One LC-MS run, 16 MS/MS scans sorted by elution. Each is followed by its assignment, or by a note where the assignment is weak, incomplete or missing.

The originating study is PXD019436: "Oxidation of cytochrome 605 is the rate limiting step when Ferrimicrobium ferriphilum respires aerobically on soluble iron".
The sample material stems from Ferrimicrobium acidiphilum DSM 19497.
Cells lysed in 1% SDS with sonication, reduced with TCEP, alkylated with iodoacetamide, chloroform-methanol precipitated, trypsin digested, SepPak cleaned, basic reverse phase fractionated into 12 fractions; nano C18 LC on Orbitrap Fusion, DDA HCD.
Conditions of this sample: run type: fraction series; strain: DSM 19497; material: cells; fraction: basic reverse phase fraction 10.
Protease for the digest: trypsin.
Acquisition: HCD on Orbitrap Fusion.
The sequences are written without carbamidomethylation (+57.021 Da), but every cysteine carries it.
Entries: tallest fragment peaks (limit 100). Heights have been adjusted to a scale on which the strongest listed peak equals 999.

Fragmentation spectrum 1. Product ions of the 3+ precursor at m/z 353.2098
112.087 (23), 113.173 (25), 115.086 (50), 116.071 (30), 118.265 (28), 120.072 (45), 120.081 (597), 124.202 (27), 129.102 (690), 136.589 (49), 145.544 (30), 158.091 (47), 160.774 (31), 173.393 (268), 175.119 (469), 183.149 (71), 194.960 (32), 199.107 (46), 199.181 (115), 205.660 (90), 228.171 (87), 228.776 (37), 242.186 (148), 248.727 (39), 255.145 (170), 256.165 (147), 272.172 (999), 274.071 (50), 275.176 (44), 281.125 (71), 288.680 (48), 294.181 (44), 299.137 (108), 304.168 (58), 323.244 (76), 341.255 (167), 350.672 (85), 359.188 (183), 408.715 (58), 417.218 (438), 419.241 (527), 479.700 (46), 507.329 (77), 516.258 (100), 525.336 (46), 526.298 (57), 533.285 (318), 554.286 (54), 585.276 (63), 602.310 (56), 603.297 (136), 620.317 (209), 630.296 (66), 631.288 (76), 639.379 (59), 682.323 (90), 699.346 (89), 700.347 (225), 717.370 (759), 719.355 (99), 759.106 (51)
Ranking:
1) IKVPSNFPR	99%
Molecular formula: C49H80N14O12
Monoisotopic mass: 1056.6080 Da
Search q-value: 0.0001
Protein match: Polyphosphate kinase (ppk, A0A0D8FYC9)
Protein positions: 192-200
Peak annotations:
272.172 → y2
717.370 → y6
120.081 → F immonium
419.241 → y3
175.119 → y1
533.285 → y4
700.347 → y6-NH3
620.317 → y5
359.188 → y6²⁺
255.145 → y2-NH3
341.255 → b3
242.186 → b2
603.297 → y5-NH3
299.137 → internal PSN
516.258 → y4-NH3
228.171 → internal KV
350.672 → y6-NH3²⁺
507.329 → b5-H2O
323.244 → b3-H2O
281.125 → internal PSN-H2O
639.379 → b6
602.310 → y5-H2O
136.589 → y2²⁺
158.091 → y1-NH3
525.336 → b5
112.087 → R-NH3 immonium

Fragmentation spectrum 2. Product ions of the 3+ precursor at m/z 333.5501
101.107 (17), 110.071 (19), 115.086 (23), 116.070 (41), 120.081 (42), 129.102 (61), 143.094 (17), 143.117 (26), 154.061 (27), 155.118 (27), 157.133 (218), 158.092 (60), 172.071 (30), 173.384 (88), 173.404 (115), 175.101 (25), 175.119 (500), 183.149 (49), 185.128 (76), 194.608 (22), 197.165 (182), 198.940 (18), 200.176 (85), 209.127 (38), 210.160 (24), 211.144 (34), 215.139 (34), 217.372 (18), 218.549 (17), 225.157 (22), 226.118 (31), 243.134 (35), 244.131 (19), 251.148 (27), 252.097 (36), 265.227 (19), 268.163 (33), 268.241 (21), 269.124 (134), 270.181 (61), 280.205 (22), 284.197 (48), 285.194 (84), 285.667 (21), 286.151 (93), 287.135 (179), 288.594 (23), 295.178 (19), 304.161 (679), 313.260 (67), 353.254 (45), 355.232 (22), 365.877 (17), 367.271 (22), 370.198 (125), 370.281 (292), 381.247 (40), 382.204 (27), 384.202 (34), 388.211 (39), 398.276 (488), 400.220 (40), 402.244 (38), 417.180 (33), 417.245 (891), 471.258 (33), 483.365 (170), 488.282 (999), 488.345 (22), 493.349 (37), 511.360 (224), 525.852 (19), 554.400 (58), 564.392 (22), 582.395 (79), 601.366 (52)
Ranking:
1) KVGLLAIER	99%
Molecular formula: C45H83N13O12
Monoisotopic mass: 997.6284 Da
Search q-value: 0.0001
Protein match: Glycerol-3-phosphate responsive antiterminator (FEAC_21430, A0A0D8FV75)
Protein positions: 104-112
Peak annotations:
488.282 → y4
417.245 → y3
304.161 → y2
175.119 → y1
398.276 → b4
370.281 → a4
511.360 → b5
157.133 → internal LA-CO
287.135 → y2-NH3
483.365 → a5
286.151 → y2-H2O
200.176 → a2
285.194 → b3
582.395 → b6
185.128 → internal LA
270.181 → internal VGL
158.092 → y1-NH3
554.400 → a6
601.366 → y5
284.197 → internal GLL
381.247 → b4-NH3
400.220 → y3-NH3
209.127 → y3²⁺
493.349 → b5-H2O
243.134 → internal IE
211.144 → b2-NH3
215.139 → internal IE-CO
471.258 → y4-NH3
268.163 → b3-NH3
210.160 → b2-H2O
564.392 → b6-H2O
355.232 → internal GLLA
101.107 → a1

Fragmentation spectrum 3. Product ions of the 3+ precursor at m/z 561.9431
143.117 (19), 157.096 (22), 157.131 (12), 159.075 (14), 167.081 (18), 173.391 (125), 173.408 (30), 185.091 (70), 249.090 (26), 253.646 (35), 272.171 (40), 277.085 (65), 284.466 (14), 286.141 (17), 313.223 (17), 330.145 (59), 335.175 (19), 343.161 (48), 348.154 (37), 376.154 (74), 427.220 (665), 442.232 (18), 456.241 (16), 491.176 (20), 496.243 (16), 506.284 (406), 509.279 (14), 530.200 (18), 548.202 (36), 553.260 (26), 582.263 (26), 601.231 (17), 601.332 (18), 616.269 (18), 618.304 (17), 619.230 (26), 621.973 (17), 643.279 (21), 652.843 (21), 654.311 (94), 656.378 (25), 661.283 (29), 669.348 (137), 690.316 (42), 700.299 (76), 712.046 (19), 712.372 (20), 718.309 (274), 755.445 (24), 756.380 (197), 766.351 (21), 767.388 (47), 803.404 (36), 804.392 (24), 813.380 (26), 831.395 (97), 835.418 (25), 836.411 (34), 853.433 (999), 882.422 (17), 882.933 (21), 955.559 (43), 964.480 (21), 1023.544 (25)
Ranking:
1) M(+15.99)EVDGLGIPSYPHPR	99%
Molecular formula: C74H114N20O23S
Monoisotopic mass: 1682.8086 Da
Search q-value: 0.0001
Protein match: Pyruvate dehydrogenase E1 component (aceE, A0A0D8FY29)
Protein positions: 221-235
Peak annotations:
853.433 → y7
427.220 → y7²⁺
506.284 → y4
718.309 → b7
756.380 → y6
669.348 → y5
831.395 → b8
654.311 → b7-CH4SO
700.299 → b7-H2O
376.154 → b3
185.091 → internal PS
277.085 → b2
343.161 → internal DGLG
690.316 → a7
272.171 → y2
348.154 → a3
548.202 → b5
253.646 → y4²⁺
836.411 → y7-NH3
661.283 → b6
582.263 → internal PSYPH
249.090 → a2
813.380 → b8-H2O
1023.544 → y9
835.418 → y7-H2O
157.096 → internal PS-CO
643.279 → b6-H2O
491.176 → b4
335.175 → y5²⁺
167.081 → internal PS-H2O
286.141 → internal DGL

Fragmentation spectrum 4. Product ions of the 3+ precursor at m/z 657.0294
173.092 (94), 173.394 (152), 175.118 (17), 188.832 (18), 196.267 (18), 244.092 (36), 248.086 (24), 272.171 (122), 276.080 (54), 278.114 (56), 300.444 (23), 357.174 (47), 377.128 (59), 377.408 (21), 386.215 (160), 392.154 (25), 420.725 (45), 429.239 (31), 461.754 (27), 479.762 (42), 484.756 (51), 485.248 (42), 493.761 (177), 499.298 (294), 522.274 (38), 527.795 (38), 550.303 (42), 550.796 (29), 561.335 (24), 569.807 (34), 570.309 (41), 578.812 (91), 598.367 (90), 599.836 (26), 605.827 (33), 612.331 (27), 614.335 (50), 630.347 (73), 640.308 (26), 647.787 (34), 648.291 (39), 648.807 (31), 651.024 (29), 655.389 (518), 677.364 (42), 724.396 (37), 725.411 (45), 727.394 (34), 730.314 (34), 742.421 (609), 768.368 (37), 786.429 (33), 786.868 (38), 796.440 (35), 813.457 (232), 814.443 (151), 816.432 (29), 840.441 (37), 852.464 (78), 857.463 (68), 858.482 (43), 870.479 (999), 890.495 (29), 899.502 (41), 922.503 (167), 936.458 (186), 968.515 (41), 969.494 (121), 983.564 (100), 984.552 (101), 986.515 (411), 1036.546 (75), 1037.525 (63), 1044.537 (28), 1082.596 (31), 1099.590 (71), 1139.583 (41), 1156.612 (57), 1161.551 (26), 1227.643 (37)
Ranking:
1) TASKLELNELGASGVLNPR	99%
Molecular formula: C84H145N25O29
Monoisotopic mass: 1968.0640 Da
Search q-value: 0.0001
Protein match: Uncharacterized protein (FEAC_19770, A0A0D8FVH6)
Protein positions: 13-31
Peak annotations:
870.479 → y9
742.421 → y7
655.389 → y6
986.515 → b9
499.298 → y4
813.457 → y8
493.761 → b9²⁺
386.215 → y3
272.171 → y2
969.494 → b9-NH3
983.564 → y10
173.092 → b2
578.812 → b11²⁺
598.367 → y5
852.464 → y9-H2O
630.347 → b6
1099.590 → b10
857.463 → b8
1156.612 → b11
484.756 → b9-H2O²⁺
614.335 → b12²⁺
357.174 → internal ELN
725.411 → b7-H2O
420.725 → b8-NH3²⁺
485.248 → b9-NH3²⁺
550.303 → b10²⁺
1139.583 → b11-NH3
968.515 → b9-H2O
570.309 → b11-H2O²⁺+i
840.441 → b8-NH3
244.092 → internal NE
796.440 → y8-NH3
569.807 → b11-H2O²⁺
429.239 → b8²⁺
651.024 → prec-H2O³⁺
612.331 → b6-H2O
175.118 → y1

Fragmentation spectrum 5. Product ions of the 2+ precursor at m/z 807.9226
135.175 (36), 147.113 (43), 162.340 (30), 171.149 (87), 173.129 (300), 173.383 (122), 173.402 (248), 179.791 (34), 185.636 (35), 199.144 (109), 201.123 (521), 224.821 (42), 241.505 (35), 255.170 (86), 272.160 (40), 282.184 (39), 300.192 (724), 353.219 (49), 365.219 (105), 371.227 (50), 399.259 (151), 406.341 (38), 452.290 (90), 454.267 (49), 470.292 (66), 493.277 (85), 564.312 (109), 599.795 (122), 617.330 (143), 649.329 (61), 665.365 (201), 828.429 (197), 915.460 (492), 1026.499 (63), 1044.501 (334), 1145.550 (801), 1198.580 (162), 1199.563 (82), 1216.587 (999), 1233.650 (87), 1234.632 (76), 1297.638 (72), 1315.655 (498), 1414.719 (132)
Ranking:
1) SIVVATESYTAQFAK	99%
Molecular formula: C73H115N17O24
Monoisotopic mass: 1613.8301 Da
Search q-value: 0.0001
Protein match: Gamma-glutamylputrescine oxidoreductase (puuB1, A0A0D8FYB6)
Protein positions: 221-235
Peak annotations:
1216.587 → y11
1145.550 → y10
300.192 → b3
201.123 → b2
1315.655 → y12
915.460 → y8
1044.501 → y9
173.129 → a2
665.365 → y6
828.429 → y7
1198.580 → y11-H2O
399.259 → b4
1414.719 → y13
599.795 → y11-H2O²⁺
199.144 → internal VV
564.312 → y5
365.219 → y3
452.290 → b5-H2O
171.149 → internal VV-CO
493.277 → y4
1199.563 → y11-NH3
1297.638 → y12-H2O
470.292 → b5
1026.499 → y9-H2O
649.329 → y12-H2O²⁺
371.227 → internal VVAT
147.113 → y1
272.160 → internal VAT
282.184 → b3-H2O

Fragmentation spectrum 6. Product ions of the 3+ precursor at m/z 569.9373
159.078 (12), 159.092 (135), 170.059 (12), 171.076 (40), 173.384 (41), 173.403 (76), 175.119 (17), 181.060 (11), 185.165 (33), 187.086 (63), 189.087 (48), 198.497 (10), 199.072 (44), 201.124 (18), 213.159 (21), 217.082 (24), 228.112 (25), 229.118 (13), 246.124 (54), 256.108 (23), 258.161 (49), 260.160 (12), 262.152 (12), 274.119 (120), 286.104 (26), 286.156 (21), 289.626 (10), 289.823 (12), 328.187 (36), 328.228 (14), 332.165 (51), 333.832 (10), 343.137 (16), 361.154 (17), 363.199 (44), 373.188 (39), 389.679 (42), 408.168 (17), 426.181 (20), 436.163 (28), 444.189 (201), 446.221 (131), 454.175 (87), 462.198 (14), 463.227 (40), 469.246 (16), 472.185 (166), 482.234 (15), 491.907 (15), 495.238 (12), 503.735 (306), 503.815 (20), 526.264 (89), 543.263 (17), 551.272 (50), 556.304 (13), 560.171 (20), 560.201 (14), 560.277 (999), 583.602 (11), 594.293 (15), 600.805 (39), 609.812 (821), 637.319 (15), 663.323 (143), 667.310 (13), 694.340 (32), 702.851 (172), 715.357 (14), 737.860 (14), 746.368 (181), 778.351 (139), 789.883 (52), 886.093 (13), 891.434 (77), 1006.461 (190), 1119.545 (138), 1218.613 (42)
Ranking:
1) ESSWVLDLDHYTSR	99%
Molecular formula: C75H110N20O26
Monoisotopic mass: 1706.7900 Da
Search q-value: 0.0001
Protein match: TIGR04255 family protein (FEAC_15140, A0A0D8FWV6)
Protein positions: 247-260
Peak annotations:
560.277 → y9²⁺
609.812 → y10²⁺
503.735 → y8²⁺
1006.461 → y8
746.368 → y12²⁺
702.851 → y11²⁺
472.185 → b4-H2O
663.323 → y5
778.351 → y6
1119.545 → y9
159.092 → W immonium
446.221 → y7²⁺
274.119 → internal SW
526.264 → y4
891.434 → y7
246.124 → internal SW-CO
789.883 → y13²⁺
332.165 → y5²⁺
551.272 → y9-H2O²⁺
258.161 → internal WV-CO
189.087 → a2
363.199 → y3
199.072 → b2-H2O
1218.613 → y10
389.679 → y6²⁺
373.188 → internal SWV
600.805 → y10-H2O²⁺
328.187 → internal VLD
185.165 → internal VL-CO
694.340 → y11-NH3²⁺
286.104 → b3-H2O
217.082 → b2
256.108 → internal SW-H2O
286.156 → internal WV
213.159 → internal VL
201.124 → internal LD-CO
361.154 → internal SSW
175.119 → y1
737.860 → y12-NH3²⁺
229.118 → internal LD
262.152 → y2

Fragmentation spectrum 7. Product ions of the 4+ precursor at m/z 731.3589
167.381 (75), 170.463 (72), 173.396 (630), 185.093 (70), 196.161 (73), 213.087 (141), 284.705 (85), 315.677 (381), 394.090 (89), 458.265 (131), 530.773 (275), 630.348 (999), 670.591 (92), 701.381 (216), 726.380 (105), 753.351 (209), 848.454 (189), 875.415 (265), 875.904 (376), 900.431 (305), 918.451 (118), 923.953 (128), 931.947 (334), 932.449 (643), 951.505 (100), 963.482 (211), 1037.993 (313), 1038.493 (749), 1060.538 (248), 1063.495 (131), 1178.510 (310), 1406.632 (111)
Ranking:
1) MKPTDM(+15.99)LDQESLKTDIPDFAPGDTLK	30%
2) M(+15.99)KPTDMLDQESLKTDIPDFAPGDTLK	30%
The doubt is over which residue is modified.
Peak annotations under the best match:
630.348 → y6
1038.493 → b18²⁺+i
932.449 → b16²⁺+i
315.677 → y6²⁺
931.947 → b16²⁺
1037.993 → b18²⁺
530.773 → y10²⁺
875.415 → b15²⁺
1060.538 → y10
701.381 → y7
963.482 → y9
848.454 → y8
213.087 → internal PD
458.265 → y4-H2O
185.093 → internal PD-CO

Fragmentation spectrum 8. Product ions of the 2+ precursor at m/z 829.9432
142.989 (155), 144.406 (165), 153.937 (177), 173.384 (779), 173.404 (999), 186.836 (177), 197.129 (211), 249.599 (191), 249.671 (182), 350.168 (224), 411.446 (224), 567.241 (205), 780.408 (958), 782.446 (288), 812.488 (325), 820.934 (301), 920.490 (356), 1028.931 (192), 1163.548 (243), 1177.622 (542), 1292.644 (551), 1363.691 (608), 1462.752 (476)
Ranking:
1) VPVADGSLTDVTMVVR	90%
Molecular formula: C71H123N19O24S
Monoisotopic mass: 1657.8709 Da
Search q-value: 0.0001
Protein match: Glyceraldehyde-3-phosphate dehydrogenase 2 (gap2, A0A0D8FX59)
Protein positions: 235-250
Peak annotations:
780.408 → y15²⁺
1363.691 → y13
1292.644 → y12
1177.622 → y11
1462.752 → y14
920.490 → y8
820.934 → prec-H2O²⁺
197.129 → b2

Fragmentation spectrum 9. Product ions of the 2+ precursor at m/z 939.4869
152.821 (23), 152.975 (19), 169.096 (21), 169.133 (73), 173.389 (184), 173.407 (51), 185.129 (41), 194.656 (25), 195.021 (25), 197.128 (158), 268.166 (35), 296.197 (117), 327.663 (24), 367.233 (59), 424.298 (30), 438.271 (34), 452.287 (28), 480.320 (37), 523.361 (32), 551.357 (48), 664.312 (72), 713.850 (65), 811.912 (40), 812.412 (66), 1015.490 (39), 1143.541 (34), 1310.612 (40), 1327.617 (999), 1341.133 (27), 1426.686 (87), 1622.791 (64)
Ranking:
1) ALAPVVPSEEEFSYALR	90%
Molecular formula: C86H132N20O27
Monoisotopic mass: 1876.9571 Da
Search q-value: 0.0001
Protein match: Polyribonucleotide nucleotidyltransferase (pnp, A0A0D8FYI0)
Protein positions: 431-447
Peak annotations:
1327.617 → y11
197.128 → internal PV
296.197 → internal PVV
1426.686 → y12
169.133 → internal PV-CO
664.312 → y11²⁺
812.412 → y14²⁺+i
713.850 → y12²⁺
1622.791 → y14
367.233 → internal APVV
551.357 → b6
185.129 → b2
811.912 → y14²⁺
268.166 → internal APV
1143.541 → y9
523.361 → a6
452.287 → b5
169.096 → internal AP

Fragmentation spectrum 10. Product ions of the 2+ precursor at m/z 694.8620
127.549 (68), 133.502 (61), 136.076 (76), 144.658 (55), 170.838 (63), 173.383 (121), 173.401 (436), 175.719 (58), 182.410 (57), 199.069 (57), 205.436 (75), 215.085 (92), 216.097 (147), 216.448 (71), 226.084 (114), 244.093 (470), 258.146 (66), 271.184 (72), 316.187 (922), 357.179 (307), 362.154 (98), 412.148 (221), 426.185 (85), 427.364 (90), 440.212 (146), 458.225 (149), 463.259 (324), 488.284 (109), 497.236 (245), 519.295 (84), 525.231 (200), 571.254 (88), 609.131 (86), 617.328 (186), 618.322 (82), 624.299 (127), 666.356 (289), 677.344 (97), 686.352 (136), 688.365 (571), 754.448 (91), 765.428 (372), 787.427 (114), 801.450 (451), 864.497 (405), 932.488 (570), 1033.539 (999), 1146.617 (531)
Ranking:
1) (-17.03)-QDAGGIVVFSGTVR	90%
Molecular formula: C61H97N17O20
Monoisotopic mass: 1387.7096 Da
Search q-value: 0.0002
Protein match: Molybdopterin synthase catalytic subunit 1 (moaE1, A0A0D8FUN6)
Protein positions: 38-51
Peak annotations:
864.497 → y8
765.428 → y7
666.356 → y6
497.236 → a6
412.148 → b5
525.231 → b6
686.352 → prec-NH3²⁺
624.299 → b7
519.295 → y5
199.069 → a2

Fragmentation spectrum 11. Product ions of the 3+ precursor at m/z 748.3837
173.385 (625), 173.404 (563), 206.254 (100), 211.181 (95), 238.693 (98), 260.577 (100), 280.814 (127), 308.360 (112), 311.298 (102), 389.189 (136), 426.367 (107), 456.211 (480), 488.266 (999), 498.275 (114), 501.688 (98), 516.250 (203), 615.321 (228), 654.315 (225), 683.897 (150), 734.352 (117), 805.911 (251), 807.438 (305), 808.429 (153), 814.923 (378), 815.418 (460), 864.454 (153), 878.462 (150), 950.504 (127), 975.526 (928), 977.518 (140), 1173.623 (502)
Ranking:
1) MEGVVVPGSVDPTPAGVDFTIR	90%
Molecular formula: C99H159N25O32S
Monoisotopic mass: 2242.1304 Da
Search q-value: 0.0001
Protein match: Cytochrome c-type biogenesis protein CcmE (ccmE, A0A0D8FTD1)
Protein positions: 73-94
Peak annotations:
488.266 → y9²⁺
975.526 → y9
1173.623 → y11
456.211 → internal PGSVD
815.418 → y16²⁺+i
814.923 → y16²⁺
807.438 → y7
805.911 → y16-H2O²⁺
615.321 → b6
516.250 → b5
864.454 → y17²⁺
878.462 → y8

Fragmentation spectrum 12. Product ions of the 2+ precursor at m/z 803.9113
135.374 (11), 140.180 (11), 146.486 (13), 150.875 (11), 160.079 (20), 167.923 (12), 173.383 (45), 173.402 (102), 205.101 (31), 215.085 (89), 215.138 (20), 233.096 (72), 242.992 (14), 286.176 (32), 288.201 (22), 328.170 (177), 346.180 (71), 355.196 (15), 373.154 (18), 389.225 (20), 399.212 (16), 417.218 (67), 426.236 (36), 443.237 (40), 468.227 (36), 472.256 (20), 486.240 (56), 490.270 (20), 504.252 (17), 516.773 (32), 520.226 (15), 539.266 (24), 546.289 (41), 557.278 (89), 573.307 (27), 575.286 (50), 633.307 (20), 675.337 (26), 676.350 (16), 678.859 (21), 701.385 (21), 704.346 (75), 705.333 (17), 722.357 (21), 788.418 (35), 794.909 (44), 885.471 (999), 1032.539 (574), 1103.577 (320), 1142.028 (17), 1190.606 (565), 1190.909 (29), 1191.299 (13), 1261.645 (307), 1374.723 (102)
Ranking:
1) MTLASAFPLEEELR	99%
Molecular formula: C71H115N17O23S
Monoisotopic mass: 1605.8072 Da
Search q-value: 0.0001
Protein match: Cell shape-determining protein MreB (mreB1, A0A0D8FY42)
Protein positions: 215-228
Peak annotations:
885.471 → y7
1032.539 → y8
1190.606 → y10
1103.577 → y9
1261.645 → y11
328.170 → b3-H2O
1374.723 → y12
557.278 → b6-H2O
215.085 → b2-H2O
704.346 → b7-H2O
233.096 → b2
346.180 → b3
417.218 → b4
486.240 → b5-H2O
575.286 → b6
794.909 → prec-H2O²⁺
546.289 → y4
443.237 → y7²⁺
788.418 → y6
516.773 → y8²⁺
286.176 → internal TLA
205.101 → a2
675.337 → y5
288.201 → y2
678.859 → y12-H2O²⁺
722.357 → b7
215.138 → internal TL
389.225 → a4
504.252 → b5

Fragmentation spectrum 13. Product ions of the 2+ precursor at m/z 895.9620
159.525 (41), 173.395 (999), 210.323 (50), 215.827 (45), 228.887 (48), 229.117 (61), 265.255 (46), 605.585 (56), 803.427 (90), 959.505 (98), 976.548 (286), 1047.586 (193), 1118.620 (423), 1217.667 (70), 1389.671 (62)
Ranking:
1) EDIDTVAAGDIVAAVGFK	60%
Peak annotations:
1118.620 → y12
976.548 → y10
1047.586 → y11
959.505 → y10-NH3
1217.667 → y13
229.117 → internal DI

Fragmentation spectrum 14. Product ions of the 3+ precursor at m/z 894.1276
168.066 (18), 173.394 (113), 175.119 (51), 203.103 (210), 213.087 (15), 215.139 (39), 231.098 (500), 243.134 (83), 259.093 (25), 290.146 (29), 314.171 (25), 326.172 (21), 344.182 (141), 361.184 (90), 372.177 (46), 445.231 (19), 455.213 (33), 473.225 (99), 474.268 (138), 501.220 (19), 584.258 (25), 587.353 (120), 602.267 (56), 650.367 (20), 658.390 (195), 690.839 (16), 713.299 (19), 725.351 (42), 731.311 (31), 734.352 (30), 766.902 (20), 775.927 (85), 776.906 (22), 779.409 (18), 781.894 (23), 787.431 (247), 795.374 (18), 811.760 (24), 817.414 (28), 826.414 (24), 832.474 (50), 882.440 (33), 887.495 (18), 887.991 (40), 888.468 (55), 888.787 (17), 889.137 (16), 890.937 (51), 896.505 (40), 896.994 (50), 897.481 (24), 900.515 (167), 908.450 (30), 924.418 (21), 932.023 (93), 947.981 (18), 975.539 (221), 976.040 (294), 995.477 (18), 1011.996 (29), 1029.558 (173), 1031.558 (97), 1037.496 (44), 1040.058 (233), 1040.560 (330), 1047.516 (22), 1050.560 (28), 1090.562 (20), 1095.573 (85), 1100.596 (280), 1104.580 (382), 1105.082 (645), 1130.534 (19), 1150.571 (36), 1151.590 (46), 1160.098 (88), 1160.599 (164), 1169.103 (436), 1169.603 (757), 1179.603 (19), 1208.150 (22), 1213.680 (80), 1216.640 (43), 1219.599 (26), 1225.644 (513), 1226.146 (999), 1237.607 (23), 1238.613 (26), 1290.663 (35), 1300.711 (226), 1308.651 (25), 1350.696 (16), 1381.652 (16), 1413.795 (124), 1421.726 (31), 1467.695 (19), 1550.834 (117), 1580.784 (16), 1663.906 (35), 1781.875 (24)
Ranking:
1) TELEEESAQLHLSIAELEAILADR	99%
Molecular formula: C115H190N30O43
Monoisotopic mass: 2679.3603 Da
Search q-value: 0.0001
Protein match: DNA topoisomerase (ATP-hydrolyzing) (gyrA, A0A0D8FTI6)
Protein positions: 443-466
Peak annotations:
1226.146 → y22²⁺+i
1169.603 → y21²⁺+i
1105.082 → y20²⁺+i
1225.644 → y22²⁺
231.098 → b2
1169.103 → y21²⁺
1104.580 → y20²⁺
1040.560 → y19²⁺+i
976.040 → y18²⁺+i
1100.596 → y10
787.431 → y7
1040.058 → y19²⁺
1300.711 → y12
975.539 → y18²⁺
203.103 → a2
658.390 → y6
1029.558 → y9
900.515 → y8
1160.599 → b21²⁺
344.182 → b3
474.268 → y4
1413.795 → y13
587.353 → y5
473.225 → b4
932.023 → y17²⁺
361.184 → y3
1160.098 → y21-H2O²⁺
1095.573 → y20-H2O²⁺
775.927 → y14²⁺
243.134 → internal EL
1213.680 → y11
602.267 → b5
175.119 → y1
890.937 → b16²⁺
832.474 → y15²⁺
372.177 → internal ELE
1151.590 → b21-H2O²⁺
1216.640 → y22-H2O²⁺
725.351 → b13-H2O²⁺
896.505 → y16²⁺
887.991 → y16-NH3²⁺
215.139 → internal EL-CO
455.213 → b4-H2O
731.311 → b6
734.352 → b13²⁺
290.146 → y2
1011.996 → b18²⁺
817.414 → b15-H2O²⁺
259.093 → internal EE
584.258 → b5-H2O
314.171 → internal IAE
826.414 → b15²⁺
781.894 → b14-H2O²⁺
1047.516 → b19²⁺
326.172 → b3-H2O
445.231 → a4
501.220 → internal ELEE
713.299 → b6-H2O
1467.695 → b13
887.495 → y16-H2O²⁺
690.839 → b12²⁺
1580.784 → b14
213.087 → b2-H2O

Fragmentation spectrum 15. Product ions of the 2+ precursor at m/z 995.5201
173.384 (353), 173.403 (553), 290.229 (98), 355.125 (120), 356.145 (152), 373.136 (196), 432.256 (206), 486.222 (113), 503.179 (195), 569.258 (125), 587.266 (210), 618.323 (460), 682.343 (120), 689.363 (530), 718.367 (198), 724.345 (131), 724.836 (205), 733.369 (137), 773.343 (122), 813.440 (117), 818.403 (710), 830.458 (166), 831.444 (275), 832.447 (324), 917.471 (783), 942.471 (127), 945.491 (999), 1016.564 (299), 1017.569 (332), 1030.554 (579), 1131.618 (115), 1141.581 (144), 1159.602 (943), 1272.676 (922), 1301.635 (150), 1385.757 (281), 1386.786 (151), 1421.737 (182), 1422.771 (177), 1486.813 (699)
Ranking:
1) DTSSITLLELVEAGEGSLR	99%
Molecular formula: C84H144N22O33
Monoisotopic mass: 1989.0266 Da
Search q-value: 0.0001
Protein match: HTH-type transcriptional regulator IscR (iscR, A0A0D8FUL1)
Protein positions: 73-91
Peak annotations:
1159.602 → y11
1272.676 → y12
917.471 → y9
818.403 → y8
1486.813 → y14
1030.554 → y10
689.363 → y7
618.323 → y6
1385.757 → y13
831.444 → b8
587.266 → b6-H2O
432.256 → y4
718.367 → b7
373.136 → b4-H2O
1141.581 → y11-H2O
942.471 → b9-H2O
813.440 → b8-H2O
486.222 → b5-H2O
Probable second peptide in the scan: RFEAGGVLDPEEM(+15.99)IYELAIVDLTDAAK [z=3] - y7 733.369, b8 830.458, y8 832.447, y10 1016.564

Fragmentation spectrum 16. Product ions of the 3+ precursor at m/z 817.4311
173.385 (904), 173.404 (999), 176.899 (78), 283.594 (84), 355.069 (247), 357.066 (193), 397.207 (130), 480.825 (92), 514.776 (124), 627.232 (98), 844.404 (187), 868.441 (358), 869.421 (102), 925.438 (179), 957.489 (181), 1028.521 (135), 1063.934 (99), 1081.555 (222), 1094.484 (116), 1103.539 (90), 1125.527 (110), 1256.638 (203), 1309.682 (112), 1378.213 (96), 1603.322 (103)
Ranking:
1) RAESTGEIIALDINVGDTVVYSK	90%
Molecular formula: C106H176N28O38
Monoisotopic mass: 2449.2700 Da
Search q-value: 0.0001
Protein match: Co-chaperonin GroES (groS1, A0A0D8FX15)
Protein positions: 48-70
Peak annotations:
868.441 → y8
1081.555 → y10
1256.638 → b12
844.404 → b8
957.489 → b9
1028.521 → b10
397.207 → y3
514.776 → b10²⁺
1309.682 → y12
869.421 → b17-NH3²⁺
1103.539 → y21-NH3²⁺